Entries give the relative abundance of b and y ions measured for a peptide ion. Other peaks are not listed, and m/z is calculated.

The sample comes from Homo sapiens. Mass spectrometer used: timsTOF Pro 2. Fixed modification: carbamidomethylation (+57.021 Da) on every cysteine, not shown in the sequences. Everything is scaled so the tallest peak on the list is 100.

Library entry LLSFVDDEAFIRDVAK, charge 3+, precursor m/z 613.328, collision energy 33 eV
689.354 99 y12 2+
761.383 73 b13 2+
806.404 80 y14 2+
848.499 58 y7
919.536 39 y8
1048.579 67 y9
1163.605 100 y10
1278.632 51 y11

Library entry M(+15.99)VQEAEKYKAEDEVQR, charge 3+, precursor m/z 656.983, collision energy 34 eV
423.701 92 y7 2+
531.289 50 y4
719.830 18 b12 2+
733.368 92 y12 2+
775.358 20 y6
797.889 100 y13 2+
846.395 64 y7
1137.553 8 y9

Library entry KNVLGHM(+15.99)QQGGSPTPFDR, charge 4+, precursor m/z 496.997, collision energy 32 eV
267.637 28 y4 2+
290.146 33 y2
325.193 33 b6 2+
342.214 29 b3
437.214 35 y3
455.298 27 b4
462.740 100 b8 2+
512.319 42 b5
526.769 51 b9 2+
534.267 91 y4
555.280 24 b10 2+
583.790 46 b11 2+
627.306 36 b12 2+
635.315 43 y5
649.378 29 b6
732.367 30 y6
796.413 45 b7
822.383 16 y15 2+
876.421 5 y8
924.472 37 b8
933.442 25 y9
1061.501 20 y10
1166.573 4 b11

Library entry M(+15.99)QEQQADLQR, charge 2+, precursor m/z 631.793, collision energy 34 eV
276.101 35 b2
405.144 54 b3
416.262 75 y3
531.289 100 y4
533.202 40 b4
602.326 59 y5
661.261 39 b5
730.384 79 y6
732.298 34 b6
858.443 74 y7
960.409 28 b8
987.485 59 y8
1088.468 60 b9
1115.544 6 y9

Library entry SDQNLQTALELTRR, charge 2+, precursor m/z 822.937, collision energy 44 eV
445.168 55 b4
545.352 100 y4
674.394 95 y5
787.358 83 b7
858.516 52 y7
959.563 37 y8
1087.622 53 y9
1100.522 87 b10
1470.755 53 b13

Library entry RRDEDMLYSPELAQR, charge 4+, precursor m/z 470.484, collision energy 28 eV
279.143 24 b4 2+
336.657 76 b5 2+
357.201 38 y6 2+
374.215 60 y3
402.177 31 b6 2+
428.236 31 b3
458.719 100 b7 2+
487.299 76 y4
540.251 23 b8 2+
583.767 64 b9 2+
616.341 48 y5
696.814 39 b11 2+
713.394 42 y6
800.426 22 y7
803.346 33 b6
916.431 42 b7

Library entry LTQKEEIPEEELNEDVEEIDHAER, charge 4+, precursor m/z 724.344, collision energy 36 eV
304.162 30 y2
375.199 54 y3
421.735 64 b7 2+
435.209 58 y7 2+
470.261 56 b8 2+
471.293 12 b4
499.731 42 y8 2+
512.258 44 y4
549.265 67 y9 2+
599.304 81 b10 2+
600.335 50 b5
606.778 65 y10 2+
627.284 52 y5
663.825 52 b11 2+
671.299 100 y11 2+
728.321 60 y12 2+
729.378 54 b6
740.369 29 y6
784.863 62 y13 2+
842.462 93 b7
849.384 31 y14 2+
869.411 22 y7
913.906 24 y15 2+
948.957 43 b16 2+
978.427 44 y16 2+
998.454 42 y8
1026.953 75 y17 2+
1068.557 20 b9
1097.522 18 y9
1212.538 28 y20 2+
1212.549 30 y10
1326.642 29 b11
1341.592 22 y11
1439.726 30 b12
1455.635 18 y12

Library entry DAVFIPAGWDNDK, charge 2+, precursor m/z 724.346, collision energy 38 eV
262.140 26 y2
286.140 22 b3
376.183 40 y3
433.208 77 b4
491.210 22 y4
546.292 17 b5
677.289 24 y5
734.310 29 y6
771.404 18 b8
805.348 41 y7
902.400 100 y8
1015.484 27 y9
1162.553 20 y10
1261.621 12 y11
1301.580 17 b12

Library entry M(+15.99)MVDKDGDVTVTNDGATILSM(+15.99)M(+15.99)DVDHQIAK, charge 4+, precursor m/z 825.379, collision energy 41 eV
279.083 65 b2
454.678 7 b8 2+
459.293 100 y4
504.212 99 b9 2+
536.758 34 y9 2+
554.736 80 b10 2+
596.352 54 y5
604.270 38 b11 2+
654.794 65 b12 2+
710.334 93 y12 2+
711.378 46 y6
736.300 33 b6
766.876 57 y13 2+
810.447 34 y7
817.400 33 y14 2+
852.918 53 y15 2+
881.429 58 y16 2+
908.349 8 b8
925.474 57 y8
938.943 49 y17 2+
995.964 74 y18 2+
996.966 49 b19 2+
1007.417 8 b9
1040.482 61 b20 2+
1046.488 10 y19 2+
1072.509 37 y9
1108.465 46 b10
1146.546 63 y21 2+
1207.533 62 b11
1219.545 47 y10
1294.565 55 b24 2+
1306.577 21 y11
1308.581 36 b12
1419.661 32 y12

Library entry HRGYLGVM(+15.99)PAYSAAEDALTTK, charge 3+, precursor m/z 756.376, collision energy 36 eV
392.217 54 b7 2+
465.734 100 b8 2+
514.252 39 b4
514.261 33 b9 2+
533.329 41 y5
549.779 36 b10 2+
585.288 29 y11 2+
627.336 19 b5
631.311 26 b11 2+
648.356 28 y6
669.333 16 y13 2+
674.827 24 b12 2+
684.358 21 b6
710.346 20 b13 2+
742.851 29 y14 2+
745.864 28 b14 2+
777.399 29 y7
783.426 16 b7
810.385 25 b15 2+
820.895 35 y16 2+
848.436 21 y8
903.417 21 b17 2+
919.473 41 y9
930.461 22 b8
1006.505 15 y10
1098.551 10 b10
1169.568 6 y11
1337.658 34 y13
1484.694 13 y14

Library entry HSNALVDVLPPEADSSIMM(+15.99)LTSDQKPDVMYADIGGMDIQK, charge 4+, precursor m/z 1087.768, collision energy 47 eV
339.141 45 b3
475.259 89 b9 2+
503.282 54 y4
523.262 85 b5
524.261 20 y10 2+
622.331 48 b6
691.344 39 y6
737.358 52 b7
748.366 48 y7
826.887 80 y15 2+
836.426 60 b8
861.450 42 y8
873.439 36 b17 2+
890.934 76 y16 2+
938.959 58 b18 2+
949.510 100 b9
954.963 33 y17 2+
976.477 18 y9
1012.477 62 y18 2+
1047.514 47 y10
1069.019 58 b20 2+
1106.517 49 y20 2+
1143.616 23 b11
1210.577 17 y11
1236.576 60 y22 2+
1302.097 58 y23 2+
1341.618 36 y12
1358.639 39 y24 2+
1402.155 33 y25 2+
1458.722 7 b14
1545.754 18 b15
1651.750 73 y30 2+
1652.766 37 y15

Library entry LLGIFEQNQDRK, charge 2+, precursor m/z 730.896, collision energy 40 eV
227.175 50 b2
284.197 94 b3
303.214 46 y2
397.281 69 b4
418.241 40 y3
544.349 54 b5
660.342 63 y5
673.392 51 b6
788.401 45 y6
917.444 46 y7
1043.552 79 b9
1064.512 100 y8
1158.579 39 b10
1177.596 9 y9
1234.617 87 y10
1347.702 34 y11

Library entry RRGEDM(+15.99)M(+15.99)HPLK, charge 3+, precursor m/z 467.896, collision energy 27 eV
307.654 73 b5 2+
357.250 61 y3
494.309 79 y4
523.219 100 b8 2+
571.745 73 b9 2+
614.300 58 b5
628.287 55 b10 2+
641.344 92 y5
761.336 86 b6
788.379 78 y6